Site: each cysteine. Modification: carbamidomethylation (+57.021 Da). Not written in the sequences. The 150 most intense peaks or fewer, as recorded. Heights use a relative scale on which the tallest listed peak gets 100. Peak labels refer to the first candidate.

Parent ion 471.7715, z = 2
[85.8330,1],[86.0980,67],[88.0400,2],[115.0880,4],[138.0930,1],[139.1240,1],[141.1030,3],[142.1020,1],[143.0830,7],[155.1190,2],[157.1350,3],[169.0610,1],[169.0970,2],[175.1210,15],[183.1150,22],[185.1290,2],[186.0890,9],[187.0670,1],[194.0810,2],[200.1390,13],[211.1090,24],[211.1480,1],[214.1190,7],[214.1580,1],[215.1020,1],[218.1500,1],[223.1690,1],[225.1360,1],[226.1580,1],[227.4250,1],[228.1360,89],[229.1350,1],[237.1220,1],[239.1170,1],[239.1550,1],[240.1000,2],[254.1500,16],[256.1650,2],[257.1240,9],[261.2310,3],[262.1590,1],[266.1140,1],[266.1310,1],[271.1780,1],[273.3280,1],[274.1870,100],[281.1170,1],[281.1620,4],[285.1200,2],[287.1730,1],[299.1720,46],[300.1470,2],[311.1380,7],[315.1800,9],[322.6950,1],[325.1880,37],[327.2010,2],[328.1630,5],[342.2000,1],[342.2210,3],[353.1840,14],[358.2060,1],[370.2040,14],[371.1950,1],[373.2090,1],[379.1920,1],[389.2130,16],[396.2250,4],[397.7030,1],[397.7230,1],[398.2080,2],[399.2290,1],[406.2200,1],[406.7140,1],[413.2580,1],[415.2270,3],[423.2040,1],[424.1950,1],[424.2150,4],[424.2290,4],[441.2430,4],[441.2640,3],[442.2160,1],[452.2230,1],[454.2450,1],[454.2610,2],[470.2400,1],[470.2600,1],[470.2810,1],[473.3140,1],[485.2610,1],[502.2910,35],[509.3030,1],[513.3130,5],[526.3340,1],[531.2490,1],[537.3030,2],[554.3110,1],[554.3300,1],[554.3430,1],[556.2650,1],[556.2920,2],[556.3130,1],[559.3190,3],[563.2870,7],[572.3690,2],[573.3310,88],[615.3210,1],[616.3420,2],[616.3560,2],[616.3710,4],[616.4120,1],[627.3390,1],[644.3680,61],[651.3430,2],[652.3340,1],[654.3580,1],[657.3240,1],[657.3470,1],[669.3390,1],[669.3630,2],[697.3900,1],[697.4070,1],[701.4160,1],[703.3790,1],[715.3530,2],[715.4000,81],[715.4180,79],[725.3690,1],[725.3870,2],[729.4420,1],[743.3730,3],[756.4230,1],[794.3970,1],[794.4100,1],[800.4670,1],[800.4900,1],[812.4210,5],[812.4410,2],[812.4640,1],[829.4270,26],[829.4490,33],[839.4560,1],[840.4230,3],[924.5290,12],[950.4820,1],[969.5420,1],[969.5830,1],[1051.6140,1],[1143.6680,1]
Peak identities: y1 at 175.1210 | y2 at 274.1870 | y3 at 389.2130 | y4 at 502.2910 | y5 at 573.3310 | y5^2+ at 287.1730 | y6 at 644.3680 | y6^2+ at 322.6950 | y7 at 715.4180 | y7^2+ at 358.2060 | y8 at 829.4490 | y8^2+ at 415.2270 | b2 at 228.1360 | b3 at 299.1720 | b4 at 370.2040 | b5 at 441.2430 | b6 at 554.3300 | b7 at 669.3630 | y3-H2O at 371.1950 | y4-NH3 at 485.2610 | y5-NH3 at 556.3130 | y6-NH3 at 627.3390 | y7-H2O at 697.3900 | y8-NH3 at 812.4210 | y8-H2O^2+ at 406.2200 | y8-NH3^2+ at 406.7140 | b2-NH3 at 211.1090 | b3-H2O at 281.1620 | b4-NH3 at 353.1840 | b5-NH3 at 424.2150 | b6-NH3 at 537.3030 | b7-H2O at 651.3430 | b7-NH3 at 652.3340 | a2 at 200.1390 | a3 at 271.1780 | a6 at 526.3340 | internal AL at 185.1290 | internal AAA at 214.1190 | internal DV at 215.1020 | internal AAL at 256.1650 | internal NAA at 257.1240 | internal AAAL at 327.2010 | internal NAAA at 328.1630 | imm L/I at 86.0980 | imm D at 88.0400
ID: LNAAALDVR - firm
Modifications: none
Chemical formula: C40H71N13O13
Mass error: -1.0 ppm
Matched intensity: 68%
Bond coverage: 8 of 8
Protein match: UvrABC system protein A (Q8GMI3)
Location: 297-305
Protein's organism: Streptomyces globisporus
Order taken from the database: none

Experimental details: The sample derives from Streptomyces globisporus. Streptomyces isolates from the rhizosphere of wild medicinal plants are screened for novel bioactive compounds, with shotgun proteomics used to support discovery and characterization. Isolates were grown in ISP-4 broth for three days and their intracellular proteins were profiled. Sample conditions: material: mycelium; setting: rhizosphere isolate of wild medicinal plants; medium: ISP-4 broth; time: 3 days growth; extract: intracellular proteins, tryptic digest. Protease for the digest: trypsin. What were the spectra measured on? TripleTOF 5600.